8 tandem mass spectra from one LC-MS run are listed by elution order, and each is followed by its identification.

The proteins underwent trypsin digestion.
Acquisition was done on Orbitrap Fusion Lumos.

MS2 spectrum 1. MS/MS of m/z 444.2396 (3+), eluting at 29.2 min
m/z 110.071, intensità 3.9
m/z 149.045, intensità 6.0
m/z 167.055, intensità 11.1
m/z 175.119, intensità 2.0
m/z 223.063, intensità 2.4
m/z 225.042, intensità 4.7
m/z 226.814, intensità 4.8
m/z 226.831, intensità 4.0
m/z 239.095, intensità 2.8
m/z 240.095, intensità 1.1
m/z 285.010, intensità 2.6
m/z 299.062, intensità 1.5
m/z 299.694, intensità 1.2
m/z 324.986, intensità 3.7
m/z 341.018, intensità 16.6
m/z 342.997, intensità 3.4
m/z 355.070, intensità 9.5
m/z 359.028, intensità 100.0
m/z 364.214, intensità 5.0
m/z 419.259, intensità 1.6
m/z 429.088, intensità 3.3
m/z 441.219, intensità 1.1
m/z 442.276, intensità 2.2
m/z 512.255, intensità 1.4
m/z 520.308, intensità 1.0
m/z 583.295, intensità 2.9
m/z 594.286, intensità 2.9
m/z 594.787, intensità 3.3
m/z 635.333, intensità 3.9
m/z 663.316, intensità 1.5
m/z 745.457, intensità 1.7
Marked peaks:
- immonium H, 110.071
- y1, 175.119
- b1, 419.259
- y3, 441.219
- y4, 512.255
- b2, 520.308
- y5, 583.295
- b3, 635.333
Putative peptide: [TMTpro]-NTDLAAHER (0.90)

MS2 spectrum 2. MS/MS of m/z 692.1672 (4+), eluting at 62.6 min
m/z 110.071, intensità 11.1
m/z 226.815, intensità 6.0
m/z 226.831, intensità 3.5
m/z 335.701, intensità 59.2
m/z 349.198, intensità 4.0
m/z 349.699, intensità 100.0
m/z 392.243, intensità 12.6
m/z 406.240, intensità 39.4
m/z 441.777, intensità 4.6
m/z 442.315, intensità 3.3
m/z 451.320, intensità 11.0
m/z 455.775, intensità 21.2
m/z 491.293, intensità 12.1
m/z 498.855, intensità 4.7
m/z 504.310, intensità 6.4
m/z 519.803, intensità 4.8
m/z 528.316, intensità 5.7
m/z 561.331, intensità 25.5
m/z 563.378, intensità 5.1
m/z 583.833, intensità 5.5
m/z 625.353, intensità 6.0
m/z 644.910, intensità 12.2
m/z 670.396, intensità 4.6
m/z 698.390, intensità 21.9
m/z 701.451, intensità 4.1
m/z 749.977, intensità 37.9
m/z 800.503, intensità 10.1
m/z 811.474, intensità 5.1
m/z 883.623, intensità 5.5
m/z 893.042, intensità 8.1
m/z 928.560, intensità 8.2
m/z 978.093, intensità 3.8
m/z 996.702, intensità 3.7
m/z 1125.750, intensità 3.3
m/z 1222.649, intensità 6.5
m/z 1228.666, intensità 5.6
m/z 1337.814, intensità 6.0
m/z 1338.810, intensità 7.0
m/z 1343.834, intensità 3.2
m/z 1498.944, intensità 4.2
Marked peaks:
- immonium H, 110.071
- b4++, 349.699
- b5++, 406.240
- y2++, 442.315
- y1, 451.320
- b6++, 455.775
- b7++, 491.293
- y3++, 498.855
- b2, 504.310
- b8++, 519.803
- b3, 561.331
- y4++, 563.378
- b9++, 583.833
- b10-H2O++, 625.353
- y5++, 644.910
- a4, 670.396
- b4, 698.390
- y6++, 701.451
- y7++, 749.977
- y8++, 800.503
- b5, 811.474
- y2, 883.623
- y10++, 893.042
- y11++, 928.560
- y12++, 978.093
- y3, 996.702
- y4, 1125.750
- y7, 1498.944
Putative peptide: [TMTpro]-AQGHIVAGQTPLYEIK[TMTpro]K[TMTpro] (0.99)

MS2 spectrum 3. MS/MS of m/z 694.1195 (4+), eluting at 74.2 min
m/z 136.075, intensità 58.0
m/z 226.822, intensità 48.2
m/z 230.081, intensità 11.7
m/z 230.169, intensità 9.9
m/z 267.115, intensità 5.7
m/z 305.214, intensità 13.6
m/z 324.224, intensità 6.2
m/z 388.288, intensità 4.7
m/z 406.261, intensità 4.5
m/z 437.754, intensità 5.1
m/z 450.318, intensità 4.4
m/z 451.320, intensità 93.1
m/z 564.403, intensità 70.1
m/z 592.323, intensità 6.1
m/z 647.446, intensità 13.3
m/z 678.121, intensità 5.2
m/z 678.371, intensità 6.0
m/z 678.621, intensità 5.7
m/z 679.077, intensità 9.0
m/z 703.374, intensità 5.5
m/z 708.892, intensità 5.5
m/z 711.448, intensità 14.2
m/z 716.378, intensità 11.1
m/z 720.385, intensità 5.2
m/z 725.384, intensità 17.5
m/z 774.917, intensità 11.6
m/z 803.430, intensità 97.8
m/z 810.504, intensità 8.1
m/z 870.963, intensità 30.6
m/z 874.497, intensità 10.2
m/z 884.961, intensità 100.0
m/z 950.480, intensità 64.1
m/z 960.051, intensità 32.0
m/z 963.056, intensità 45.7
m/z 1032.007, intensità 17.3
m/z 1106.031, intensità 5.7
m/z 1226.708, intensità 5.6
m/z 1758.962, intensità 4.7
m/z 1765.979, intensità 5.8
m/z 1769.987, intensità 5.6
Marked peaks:
- immonium Y, 136.075
- whole tag, 305.214
- b1, 406.261
- y4++, 437.754
- y1, 451.320
- y2, 564.403
- b3, 592.323
- prec-CH4SO++++, 678.121
- prec-CH4SO++++ iso1, 678.371
- prec-CH4SO++++ iso2, 678.621
- b10-H2O++, 716.378
- b4, 720.385
- b10++, 725.384
- b11++, 774.917
- b12++, 803.430
- y4-CH4SO, 810.504
- y4, 874.497
- b13++, 884.961
- b14++, 950.480
- b15++, 1032.007
Putative peptide: [TMTpro]-TGEQFERPVTVGYMYM[Oxidation]LK[TMTpro] (0.99)

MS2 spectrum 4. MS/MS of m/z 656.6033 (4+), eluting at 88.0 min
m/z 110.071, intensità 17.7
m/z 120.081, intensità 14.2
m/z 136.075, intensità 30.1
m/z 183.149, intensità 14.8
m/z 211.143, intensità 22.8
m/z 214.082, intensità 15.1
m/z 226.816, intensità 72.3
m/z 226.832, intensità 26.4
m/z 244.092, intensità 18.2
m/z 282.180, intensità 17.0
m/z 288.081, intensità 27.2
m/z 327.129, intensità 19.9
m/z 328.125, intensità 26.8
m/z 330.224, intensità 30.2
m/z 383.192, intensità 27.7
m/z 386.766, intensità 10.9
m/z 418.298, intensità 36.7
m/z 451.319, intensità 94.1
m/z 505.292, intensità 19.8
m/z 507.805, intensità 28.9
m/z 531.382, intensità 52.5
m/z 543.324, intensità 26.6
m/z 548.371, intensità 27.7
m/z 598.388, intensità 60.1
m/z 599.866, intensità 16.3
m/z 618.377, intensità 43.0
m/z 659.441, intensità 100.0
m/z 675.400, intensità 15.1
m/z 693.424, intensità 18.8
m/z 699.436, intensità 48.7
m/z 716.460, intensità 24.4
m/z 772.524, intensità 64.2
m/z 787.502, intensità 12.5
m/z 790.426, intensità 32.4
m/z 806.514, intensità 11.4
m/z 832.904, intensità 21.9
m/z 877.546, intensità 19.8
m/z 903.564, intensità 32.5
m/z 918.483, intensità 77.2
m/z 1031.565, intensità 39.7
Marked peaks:
- immonium F, 120.081
- immonium Y, 136.075
- int. NE, 244.092
- int. DGD, 288.081
- b1, 418.298
- y1, 451.319
- b2, 531.382
- y2, 598.388
- b3, 659.441
- y3, 699.436
- b4, 772.524
- b5, 903.564
Putative peptide: [TMTpro]-LIQLMNETVDGDYQTFK[TMTpro] (0.99)

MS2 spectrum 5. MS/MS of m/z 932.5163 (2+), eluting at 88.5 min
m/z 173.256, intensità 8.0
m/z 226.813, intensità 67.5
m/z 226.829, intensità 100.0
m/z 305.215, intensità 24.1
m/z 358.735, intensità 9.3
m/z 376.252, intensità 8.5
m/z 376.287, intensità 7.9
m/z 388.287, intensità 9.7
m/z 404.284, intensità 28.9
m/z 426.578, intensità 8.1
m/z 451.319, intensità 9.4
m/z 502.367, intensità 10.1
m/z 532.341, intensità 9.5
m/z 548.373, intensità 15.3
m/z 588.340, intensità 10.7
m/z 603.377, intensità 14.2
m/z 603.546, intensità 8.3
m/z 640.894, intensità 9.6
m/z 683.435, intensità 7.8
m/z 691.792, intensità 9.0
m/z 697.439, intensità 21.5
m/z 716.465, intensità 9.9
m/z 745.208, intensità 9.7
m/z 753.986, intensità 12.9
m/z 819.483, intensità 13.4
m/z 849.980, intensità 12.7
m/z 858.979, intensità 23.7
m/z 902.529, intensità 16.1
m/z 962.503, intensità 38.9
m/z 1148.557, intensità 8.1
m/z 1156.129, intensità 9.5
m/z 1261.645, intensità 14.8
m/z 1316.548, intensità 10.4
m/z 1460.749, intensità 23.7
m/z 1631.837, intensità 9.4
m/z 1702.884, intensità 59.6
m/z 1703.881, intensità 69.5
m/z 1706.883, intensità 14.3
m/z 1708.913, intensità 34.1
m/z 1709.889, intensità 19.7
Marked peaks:
- whole tag, 305.215
- a1, 376.287
- b1, 404.284
- b2, 532.341
- b3, 603.377
- b4, 716.465
- b14++, 849.980
- b6, 902.529
- y9, 962.503
- y11, 1148.557
- y12, 1261.645
- y14, 1460.749
Putative peptide: [TMTpro]-VQALADAAREAGLQF (0.90)

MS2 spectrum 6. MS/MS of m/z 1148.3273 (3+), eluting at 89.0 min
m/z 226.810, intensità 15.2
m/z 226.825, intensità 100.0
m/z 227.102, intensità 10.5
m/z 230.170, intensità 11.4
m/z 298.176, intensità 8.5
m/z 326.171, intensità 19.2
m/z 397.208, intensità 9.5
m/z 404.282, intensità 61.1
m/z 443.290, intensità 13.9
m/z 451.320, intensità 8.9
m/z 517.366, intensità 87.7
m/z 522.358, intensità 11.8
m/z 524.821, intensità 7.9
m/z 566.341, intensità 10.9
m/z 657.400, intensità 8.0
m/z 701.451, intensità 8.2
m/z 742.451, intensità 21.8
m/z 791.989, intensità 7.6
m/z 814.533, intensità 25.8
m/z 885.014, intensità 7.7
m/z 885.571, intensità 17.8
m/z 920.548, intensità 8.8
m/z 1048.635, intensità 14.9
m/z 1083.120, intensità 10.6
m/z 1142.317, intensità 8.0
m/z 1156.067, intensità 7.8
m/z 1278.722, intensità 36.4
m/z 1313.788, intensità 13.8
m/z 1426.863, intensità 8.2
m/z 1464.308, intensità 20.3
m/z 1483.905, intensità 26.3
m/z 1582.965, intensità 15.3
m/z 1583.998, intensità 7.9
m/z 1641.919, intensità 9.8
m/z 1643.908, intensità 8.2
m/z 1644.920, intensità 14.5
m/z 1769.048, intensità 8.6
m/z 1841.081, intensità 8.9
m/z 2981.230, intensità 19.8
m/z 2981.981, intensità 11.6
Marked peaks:
- int. EP, 227.102
- int. IPS, 298.176
- int. PEV, 326.171
- int. PEVA, 397.208
- b1, 404.282
- y1, 451.320
- b2, 517.366
- y2, 522.358
- y6++, 657.400
- b4, 701.451
- y8++, 742.451
- y9++, 791.989
- b5, 814.533
- b6, 885.571
- y11++, 920.548
- b7, 1048.635
- y14++, 1083.120
- prec-H2O+++, 1142.317
- b9, 1278.722
- y6, 1313.788
- y7, 1426.863
- y8, 1483.905
- y9, 1582.965
- y10, 1769.048
Putative peptide: [TMTpro]-VIPSIAYTEPEVAWVGLTEK[TMTpro]EAK[TMTpro] (0.99)

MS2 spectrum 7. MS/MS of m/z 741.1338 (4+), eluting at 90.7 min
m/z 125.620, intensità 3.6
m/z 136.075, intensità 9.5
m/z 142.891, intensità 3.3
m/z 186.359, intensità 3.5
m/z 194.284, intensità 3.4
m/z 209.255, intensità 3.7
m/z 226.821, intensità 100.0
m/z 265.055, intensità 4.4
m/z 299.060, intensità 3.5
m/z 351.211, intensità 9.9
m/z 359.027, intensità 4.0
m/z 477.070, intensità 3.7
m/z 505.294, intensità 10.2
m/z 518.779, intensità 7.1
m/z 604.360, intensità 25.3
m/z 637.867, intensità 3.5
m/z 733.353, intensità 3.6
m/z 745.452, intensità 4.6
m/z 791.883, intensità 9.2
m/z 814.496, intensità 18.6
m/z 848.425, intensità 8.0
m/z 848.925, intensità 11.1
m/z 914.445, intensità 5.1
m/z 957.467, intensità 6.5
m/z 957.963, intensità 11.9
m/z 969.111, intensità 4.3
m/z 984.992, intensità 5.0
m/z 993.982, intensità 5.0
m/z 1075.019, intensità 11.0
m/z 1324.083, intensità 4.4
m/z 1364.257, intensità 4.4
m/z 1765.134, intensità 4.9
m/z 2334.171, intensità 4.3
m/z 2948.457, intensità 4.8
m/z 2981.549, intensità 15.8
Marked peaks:
- immonium Y, 136.075
- b2, 505.294
- y9++, 518.779
- b3, 604.360
- y14++, 791.883
- b5, 814.496
- y15++, 848.425
- y15++ iso1, 848.925
- y17++, 957.467
- y17++ iso1, 957.963
Putative peptide: [TMTpro]-AEVPLYASMLTQAMDYDRIVAGSR (0.90)

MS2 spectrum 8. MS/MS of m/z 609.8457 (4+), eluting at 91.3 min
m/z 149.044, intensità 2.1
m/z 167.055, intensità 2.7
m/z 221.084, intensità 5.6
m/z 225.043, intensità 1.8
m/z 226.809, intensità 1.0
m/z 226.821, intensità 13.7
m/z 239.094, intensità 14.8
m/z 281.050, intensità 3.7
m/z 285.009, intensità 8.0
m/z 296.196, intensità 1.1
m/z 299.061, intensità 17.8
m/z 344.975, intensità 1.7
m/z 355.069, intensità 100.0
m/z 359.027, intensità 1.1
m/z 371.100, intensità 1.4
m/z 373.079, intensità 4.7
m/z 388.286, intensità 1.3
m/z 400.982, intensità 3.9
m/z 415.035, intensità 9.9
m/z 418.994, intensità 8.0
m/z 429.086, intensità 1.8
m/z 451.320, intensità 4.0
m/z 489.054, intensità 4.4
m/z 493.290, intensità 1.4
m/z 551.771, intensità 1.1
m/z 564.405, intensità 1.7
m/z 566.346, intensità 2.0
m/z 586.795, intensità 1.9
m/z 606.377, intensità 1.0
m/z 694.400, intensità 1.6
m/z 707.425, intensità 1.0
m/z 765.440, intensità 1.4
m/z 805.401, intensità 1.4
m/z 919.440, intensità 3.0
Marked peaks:
- y1, 451.320
- y2, 566.346
- y4, 694.400
- y5, 765.440
- b5, 805.401
- b6, 919.440
Putative peptide: [TMTpro]-VGDNDNLSALAAILAGADK[TMTpro] (0.90)